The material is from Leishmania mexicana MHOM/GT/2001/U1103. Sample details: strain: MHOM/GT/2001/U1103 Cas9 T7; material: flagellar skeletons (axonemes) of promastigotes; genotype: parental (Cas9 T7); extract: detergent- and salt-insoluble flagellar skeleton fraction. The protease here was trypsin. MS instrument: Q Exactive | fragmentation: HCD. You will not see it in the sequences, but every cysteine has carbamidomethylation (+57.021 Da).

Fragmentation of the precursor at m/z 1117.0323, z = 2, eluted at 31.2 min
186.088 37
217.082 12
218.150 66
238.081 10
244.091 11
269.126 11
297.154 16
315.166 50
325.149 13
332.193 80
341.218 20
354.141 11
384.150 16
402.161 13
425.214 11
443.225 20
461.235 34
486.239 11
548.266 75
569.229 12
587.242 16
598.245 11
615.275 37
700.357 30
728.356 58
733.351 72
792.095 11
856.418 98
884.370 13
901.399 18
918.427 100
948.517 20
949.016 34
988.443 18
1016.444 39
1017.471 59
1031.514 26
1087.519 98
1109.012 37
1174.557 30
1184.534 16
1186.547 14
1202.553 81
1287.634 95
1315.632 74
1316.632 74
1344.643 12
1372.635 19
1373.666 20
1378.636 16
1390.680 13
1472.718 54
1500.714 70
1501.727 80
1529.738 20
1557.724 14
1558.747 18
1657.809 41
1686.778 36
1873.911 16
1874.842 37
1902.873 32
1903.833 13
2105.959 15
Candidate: AEERELQCVSLGQGQSENAK
Confidence in the match: very high, 99%
Close rivals: none in contention
PTMs: only the fixed ones | Chemical formula: C89H149N29O36S | Precursor error: +2.7 ppm | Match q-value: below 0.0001 | Protein match: Dynein heavy chain (LMXM_28_2880, E9B0B0) | Position in protein: 3641-3660 | Order not shown by the fragments: A1-E5, V9-S10, A19-K20
Peaks accounted for:
ion	m/z
y9	918.427
b7	856.418
a11	1287.634
b10	1202.553
b13+i	1501.727
y3	332.193
y5	548.266
b11+i	1316.632
b11	1315.632
y7	733.351
b13	1500.714
y2	218.150
b6	728.356
a13	1472.718
y3-NH3	315.166
b8	1016.444
b5	615.275
internal-GQ	186.088
y4	461.235
a10	1174.557
y10	1031.514
a14	1529.738
y4-H2O	443.225
b12	1372.635
y9-NH3	901.399
b10-H2O	1184.534
b14	1557.724
internal-GQSE	402.161
internal-SE	217.082
internal-EN	244.091
b5-NH3	598.245